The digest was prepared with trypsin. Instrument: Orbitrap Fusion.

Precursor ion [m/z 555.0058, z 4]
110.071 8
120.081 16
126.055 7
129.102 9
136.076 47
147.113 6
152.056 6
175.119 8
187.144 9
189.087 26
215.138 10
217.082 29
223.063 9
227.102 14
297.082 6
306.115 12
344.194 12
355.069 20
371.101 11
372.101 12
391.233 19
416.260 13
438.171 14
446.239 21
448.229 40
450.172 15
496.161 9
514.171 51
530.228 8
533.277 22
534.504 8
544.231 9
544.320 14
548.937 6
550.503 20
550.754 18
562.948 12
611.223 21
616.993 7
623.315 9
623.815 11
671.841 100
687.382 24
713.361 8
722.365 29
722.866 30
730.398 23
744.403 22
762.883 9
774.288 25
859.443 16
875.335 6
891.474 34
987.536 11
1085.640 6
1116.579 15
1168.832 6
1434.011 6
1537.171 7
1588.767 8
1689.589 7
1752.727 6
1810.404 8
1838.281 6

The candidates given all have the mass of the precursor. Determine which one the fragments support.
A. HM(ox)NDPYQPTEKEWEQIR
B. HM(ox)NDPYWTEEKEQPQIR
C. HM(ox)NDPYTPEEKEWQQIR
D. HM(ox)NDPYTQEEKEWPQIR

C fits best. The b and y ion matches total 7 for A, 7 for B, 17 for C and 11 for D.

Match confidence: secure
Ion assignments: 110.07 = Imm-H, 136.08 = Imm-Y, 175.12 = y1, 227.10 = int(PE), 306.12 = b5++, 416.26 = y3, 438.17 = b7++, 448.23 = y10+++, 450.17 = b4-CH4SO, 496.16 = b4-H2O, 514.17 = b4, 544.32 = y4, 550.50 = parent-H2O++++, 550.75 = parent-NH3++++, 611.22 = b5, 623.32 = y9++, 623.82 = y9++ 13C, 671.84 = y10++, 722.37 = y11++, 722.87 = y11++ 13C, 730.40 = y5, 774.29 = b6, 859.44 = y6, 875.34 = b7, 987.54 = y7, 1116.58 = y8, 1588.77 = y12-H2O